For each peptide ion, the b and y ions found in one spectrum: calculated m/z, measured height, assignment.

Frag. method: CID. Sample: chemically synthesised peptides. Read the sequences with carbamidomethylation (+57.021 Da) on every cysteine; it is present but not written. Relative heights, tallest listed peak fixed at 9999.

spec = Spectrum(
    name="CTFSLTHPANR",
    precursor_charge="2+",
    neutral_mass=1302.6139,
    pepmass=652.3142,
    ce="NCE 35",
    x=[262.09, 289.16, 297.66, 348.18, 360.20, 404.72, 409.15, 424.19, 448.24, 457.25, 472.72, 496.19, 508.24, 521.78, 565.26, 572.30, 594.31, 609.27, 695.36, 710.32, 808.44, 847.38, 895.47, 944.43, 1015.47, 1042.54, 1129.51, 1143.59],
    abundance=[1045, 276, 114, 307, 339, 241, 931, 362, 489, 9999, 570, 620, 346, 2541, 804, 1061, 6762, 721, 5771, 684, 1797, 3427, 3073, 189, 630, 9618, 807, 44],
    assignment=["b(2)", "y(2)", "y(5)²⁺", "y(6)²⁺", "y(3)", "y(7)²⁺", "b(3)", "b(7)²⁺", "y(8)²⁺", "y(4)", "b(8)²⁺", "b(4)", "b(9)²⁺", "y(9)²⁺", "b(10)²⁺", "y(10)²⁺", "y(5)", "b(5)", "y(6)", "b(6)", "y(7)", "b(7)", "y(8)", "b(8)", "b(9)", "y(9)", "b(10)", "y(10)"]
)

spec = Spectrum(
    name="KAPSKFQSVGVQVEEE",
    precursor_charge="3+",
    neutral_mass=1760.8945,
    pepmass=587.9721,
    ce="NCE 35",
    x=[200.14, 256.66, 277.10, 297.19, 330.20, 384.22, 394.23, 406.15, 437.74, 487.28, 505.21, 512.32, 515.79, 565.32, 629.35, 633.27, 659.39, 678.89, 732.34, 733.36, 743.41, 781.89, 787.45, 789.36, 807.93, 817.41, 874.48, 888.43, 973.55, 975.46, 1030.57, 1250.59],
    abundance=[59, 11, 878, 6, 9, 24, 164, 935, 143, 1166, 765, 14, 192, 2512, 2951, 813, 35, 7138, 50, 34, 9735, 41, 38, 455, 9999, 201, 16, 37, 17, 88, 10, 3],
    assignment=["b(2)", "b(5)²⁺", "y(2)", "b(3)", "b(6)²⁺", "b(4)", "b(7)²⁺", "y(3)", "b(8)²⁺", "b(9)²⁺", "y(4)", "b(5)", "b(10)²⁺", "b(11)²⁺", "b(12)²⁺", "y(5)", "b(6)", "b(13)²⁺", "y(6)", "y(13)²⁺", "b(14)²⁺", "y(14)²⁺", "b(7)", "y(7)", "b(15)²⁺", "y(15)²⁺", "b(8)", "y(8)", "b(9)", "y(9)", "b(10)", "y(11)"]
)

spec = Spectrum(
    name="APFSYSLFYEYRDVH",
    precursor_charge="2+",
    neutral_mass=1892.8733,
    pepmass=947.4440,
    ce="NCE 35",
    x=[316.17, 370.17, 403.20, 491.22, 526.27, 566.26, 621.30, 653.29, 664.82, 689.34, 746.35, 762.86, 766.38, 789.86, 818.38, 820.38, 863.40, 869.91, 911.93, 913.45, 981.44, 1076.51, 1128.51, 1205.55, 1241.59, 1328.63, 1368.61, 1491.69, 1524.72, 1578.72, 1639.74, 1725.79, 1738.81, 1822.84],
    abundance=[358, 471, 336, 45, 1791, 605, 143, 406, 480, 6298, 587, 204, 832, 1937, 4746, 4094, 3789, 1647, 3693, 1626, 8974, 646, 9999, 1360, 3650, 5903, 386, 1191, 1081, 1422, 4201, 567, 8212, 5],
    assignment=["b(3)", "y(3)", "b(4)", "y(7)²⁺", "y(4)", "b(5)", "y(9)²⁺", "b(6)", "y(10)²⁺", "y(5)", "y(11)²⁺", "b(12)²⁺", "b(7)", "y(12)²⁺", "y(6)", "b(13)²⁺", "y(13)²⁺", "b(14)²⁺", "y(14)²⁺", "b(8)", "y(7)", "b(9)", "y(8)", "b(10)", "y(9)", "y(10)", "b(11)", "y(11)", "b(12)", "y(12)", "b(13)", "y(13)", "b(14)", "y(14)"]
)

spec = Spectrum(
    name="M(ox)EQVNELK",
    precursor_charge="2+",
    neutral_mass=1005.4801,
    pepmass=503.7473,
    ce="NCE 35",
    x=[147.11, 252.14, 260.20, 277.09, 365.71, 389.24, 405.14, 430.23, 602.35, 618.26, 730.41, 747.30, 859.45, 860.38],
    abundance=[859, 58, 6122, 2995, 366, 1778, 4353, 54, 7177, 869, 9999, 3518, 1484, 2890],
    assignment=["y(1)", "y(4)²⁺", "y(2)", "b(2)", "y(6)²⁺", "y(3)", "b(3)", "y(7)²⁺", "y(5)", "b(5)", "y(6)", "b(6)", "y(7)", "b(7)"]
)

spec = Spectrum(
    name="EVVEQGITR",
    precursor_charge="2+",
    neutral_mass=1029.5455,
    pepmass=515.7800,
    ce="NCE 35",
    x=[175.12, 229.12, 276.17, 287.67, 328.19, 352.19, 389.25, 401.72, 446.27, 451.26, 457.23, 574.33, 585.29, 642.31, 703.37, 755.39, 802.44, 856.44, 901.51],
    abundance=[766, 3303, 7743, 164, 605, 1443, 1120, 5751, 9999, 129, 616, 7382, 574, 148, 6855, 575, 4616, 250, 12],
    assignment=["y(1)", "b(2)", "y(2)", "y(5)²⁺", "b(3)", "y(6)²⁺", "y(3)", "y(7)²⁺", "y(4)", "y(8)²⁺", "b(4)", "y(5)", "b(5)", "b(6)", "y(6)", "b(7)", "y(7)", "b(8)", "y(8)"]
)

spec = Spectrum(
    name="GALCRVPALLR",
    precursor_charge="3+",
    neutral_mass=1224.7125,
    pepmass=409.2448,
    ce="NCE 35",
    x=[129.07, 175.12, 201.15, 236.67, 242.15, 279.64, 285.19, 288.20, 329.18, 334.73, 377.71, 401.29, 402.18, 413.22, 469.77, 472.32, 492.79, 526.31, 549.33, 558.28, 569.38, 584.85, 657.35, 668.45, 824.55, 825.44],
    abundance=[289, 133, 74, 12, 554, 329, 4960, 246, 9999, 108, 1499, 726, 380, 38, 198, 804, 5361, 85, 5683, 430, 8915, 45, 1648, 62, 4, 10],
    assignment=["b(2)", "y(1)", "y(3)²⁺", "y(4)²⁺", "b(3)", "b(5)²⁺", "y(5)²⁺", "y(2)", "b(6)²⁺", "y(6)²⁺", "b(7)²⁺", "y(3)", "b(4)", "b(8)²⁺", "b(9)²⁺", "y(4)", "y(8)²⁺", "b(10)²⁺", "y(9)²⁺", "b(5)", "y(5)", "y(10)²⁺", "b(6)", "y(6)", "y(7)", "b(8)"]
)

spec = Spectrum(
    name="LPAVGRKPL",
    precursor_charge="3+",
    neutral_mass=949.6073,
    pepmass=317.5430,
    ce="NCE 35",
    x=[132.10, 179.13, 211.14, 229.15, 282.18, 285.69, 335.22, 357.25, 361.74, 370.74, 381.25, 410.26, 419.27, 513.35, 570.37, 669.44, 722.47, 740.48],
    abundance=[7, 1, 168, 33, 9, 14, 46, 4, 13, 1285, 3, 55, 9999, 4, 18, 9, 1, 4],
    assignment=["y(1)", "y(3)²⁺", "b(2)", "y(2)", "b(3)", "y(5)²⁺", "y(6)²⁺", "y(3)", "b(7)²⁺", "y(7)²⁺", "b(4)", "b(8)²⁺", "y(8)²⁺", "y(4)", "y(5)", "y(6)", "b(7)", "y(7)"]
)

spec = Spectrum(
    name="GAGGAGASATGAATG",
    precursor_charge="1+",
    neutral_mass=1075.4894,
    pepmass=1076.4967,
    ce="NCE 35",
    x=[314.15, 477.23, 529.24, 548.27, 600.27, 635.30, 701.32, 706.34, 758.34, 763.36, 829.38, 834.40, 891.42, 900.42, 948.44, 1001.46],
    abundance=[123, 251, 622, 679, 425, 1357, 2021, 1171, 262, 2624, 5063, 514, 1327, 6801, 6161, 9999],
    assignment=["b(5)", "y(6)", "b(8)", "y(7)", "b(9)", "y(8)", "b(10)", "y(9)", "b(11)", "y(10)", "b(12)", "y(11)", "y(12)", "b(13)", "y(13)", "b(14)"]
)

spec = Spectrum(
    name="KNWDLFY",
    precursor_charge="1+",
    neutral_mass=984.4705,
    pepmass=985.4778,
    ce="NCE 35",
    x=[329.15, 429.22, 442.23, 544.25, 557.26, 657.34, 743.34, 804.40, 857.38],
    abundance=[173, 605, 183, 2539, 126, 4606, 630, 9999, 714],
    assignment=["y(2)", "b(3)", "y(3)", "b(4)", "y(4)", "b(5)", "y(5)", "b(6)", "y(6)"]
)

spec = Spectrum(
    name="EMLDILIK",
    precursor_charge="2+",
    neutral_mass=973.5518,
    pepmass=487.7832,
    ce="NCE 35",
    x=[147.11, 260.20, 261.09, 301.20, 357.74, 373.28, 374.17, 423.26, 486.36, 601.39, 602.29, 714.48, 715.37, 828.45, 845.52],
    abundance=[1167, 2369, 560, 2, 1632, 9999, 1577, 69, 20, 4274, 1114, 2776, 763, 144, 22],
    assignment=["y(1)", "y(2)", "b(2)", "y(5)²⁺", "y(6)²⁺", "y(3)", "b(3)", "y(7)²⁺", "y(4)", "y(5)", "b(5)", "y(6)", "b(6)", "b(7)", "y(7)"]
)

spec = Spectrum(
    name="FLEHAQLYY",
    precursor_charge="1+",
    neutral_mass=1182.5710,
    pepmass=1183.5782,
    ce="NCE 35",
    x=[345.14, 390.20, 458.23, 527.26, 586.29, 598.30, 657.32, 726.36, 794.38, 839.44, 923.43, 1002.50, 1036.51],
    abundance=[4, 71, 29, 398, 52, 1471, 54, 2651, 1086, 6523, 316, 9999, 49],
    assignment=["y(2)", "b(3)", "y(3)", "b(4)", "y(4)", "b(5)", "y(5)", "b(6)", "y(6)", "b(7)", "y(7)", "b(8)", "y(8)"]
)

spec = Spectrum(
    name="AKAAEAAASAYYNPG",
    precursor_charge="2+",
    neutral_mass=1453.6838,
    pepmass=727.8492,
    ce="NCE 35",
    x=[271.18, 287.14, 307.17, 342.21, 386.20, 450.20, 471.26, 503.25, 542.29, 613.26, 613.33, 641.81, 684.30, 684.37, 690.33, 692.33, 771.33, 771.40, 842.37, 842.44, 913.41, 984.44, 1005.50, 1113.48, 1168.56, 1184.52, 1255.56, 1282.61],
    abundance=[75, 877, 16, 141, 64, 457, 498, 73, 695, 3191, 3191, 2561, 3513, 3513, 865, 396, 2496, 2496, 3278, 3278, 476, 460, 1886, 184, 2917, 110, 145, 9999],
    assignment=["b(3)", "y(3)", "b(7)²⁺", "b(4)", "b(9)²⁺", "y(4)", "b(5)", "b(11)²⁺", "b(6)", "y(5)", "b(7)", "b(13)²⁺", "y(6)", "b(8)", "b(14)²⁺", "y(14)²⁺", "y(7)", "b(9)", "y(8)", "b(10)", "y(9)", "y(10)", "b(11)", "y(11)", "b(12)", "y(12)", "y(13)", "b(13)"]
)

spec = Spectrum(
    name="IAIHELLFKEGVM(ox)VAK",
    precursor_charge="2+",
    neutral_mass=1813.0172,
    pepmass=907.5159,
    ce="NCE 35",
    x=[298.21, 317.22, 435.27, 439.24, 464.25, 469.28, 533.33, 563.32, 564.31, 569.32, 597.85, 620.34, 626.36, 677.40, 690.38, 749.39, 749.41, 758.91, 790.48, 798.94, 815.46, 834.46, 877.48, 937.55, 1024.55, 1065.65, 1137.63, 1194.69, 1250.72, 1251.71, 1350.78, 1379.76, 1497.81, 1516.82, 1596.88, 1667.92],
    abundance=[222, 908, 1245, 277, 821, 718, 411, 506, 5312, 738, 389, 3293, 1175, 8817, 1043, 6493, 6493, 9843, 9999, 2585, 4675, 8329, 9525, 8661, 9818, 2895, 6625, 3364, 5888, 3549, 2925, 3088, 751, 702, 649, 1421],
    assignment=["b(3)", "y(3)", "b(4)", "y(8)²⁺", "y(4)", "b(8)²⁺", "b(9)²⁺", "y(5)", "b(5)", "y(10)²⁺", "b(10)²⁺", "y(6)", "b(11)²⁺", "b(6)", "y(12)²⁺", "y(7)", "b(13)²⁺", "y(13)²⁺", "b(7)", "b(14)²⁺", "y(14)²⁺", "b(15)²⁺", "y(8)", "b(8)", "y(9)", "b(9)", "y(10)", "b(10)", "y(11)", "b(11)", "b(12)", "y(12)", "b(13)", "y(13)", "b(14)", "b(15)"]
)